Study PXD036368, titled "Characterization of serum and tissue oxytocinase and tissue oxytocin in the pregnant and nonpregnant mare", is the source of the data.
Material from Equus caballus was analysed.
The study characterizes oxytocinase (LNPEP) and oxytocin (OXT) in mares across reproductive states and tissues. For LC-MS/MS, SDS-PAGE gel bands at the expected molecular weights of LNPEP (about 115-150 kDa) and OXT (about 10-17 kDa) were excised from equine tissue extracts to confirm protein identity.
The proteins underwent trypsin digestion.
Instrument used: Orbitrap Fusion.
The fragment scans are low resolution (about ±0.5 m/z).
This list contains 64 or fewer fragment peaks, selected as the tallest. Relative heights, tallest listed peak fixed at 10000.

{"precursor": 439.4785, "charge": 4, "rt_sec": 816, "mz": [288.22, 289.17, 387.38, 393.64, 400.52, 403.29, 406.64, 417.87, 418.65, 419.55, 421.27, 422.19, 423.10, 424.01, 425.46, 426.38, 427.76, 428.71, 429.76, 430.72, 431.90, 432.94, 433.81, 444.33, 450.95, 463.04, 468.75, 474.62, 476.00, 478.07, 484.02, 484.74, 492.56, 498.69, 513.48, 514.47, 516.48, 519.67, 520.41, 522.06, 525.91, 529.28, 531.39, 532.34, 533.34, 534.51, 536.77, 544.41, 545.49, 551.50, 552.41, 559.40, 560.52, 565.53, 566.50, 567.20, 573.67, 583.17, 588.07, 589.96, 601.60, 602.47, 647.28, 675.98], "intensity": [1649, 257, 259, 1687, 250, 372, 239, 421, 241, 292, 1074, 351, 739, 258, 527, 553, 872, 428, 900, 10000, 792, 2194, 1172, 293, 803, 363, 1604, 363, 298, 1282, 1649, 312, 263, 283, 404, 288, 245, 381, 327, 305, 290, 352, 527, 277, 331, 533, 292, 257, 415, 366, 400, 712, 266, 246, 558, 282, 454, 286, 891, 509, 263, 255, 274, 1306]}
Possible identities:
1. EGGHLPPGHSVQDGVLR (0.99)
Chemical formula: C75H119N25O24
Calculated mass: 1753.8860 Da
Intensity explained: 20%
Bonds covered: 4 of 16
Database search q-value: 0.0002
Organism: Equus caballus
Peak labels: y2 = 288.22 | y7^2+ or b12-18^3+ = 393.64 | y12^3+ = 421.27 | b9-18^2+ = 432.94 | y4 = 444.33 | y5 = 559.40 | y5 iso1 = 560.52 | b14-18^2+ = 675.98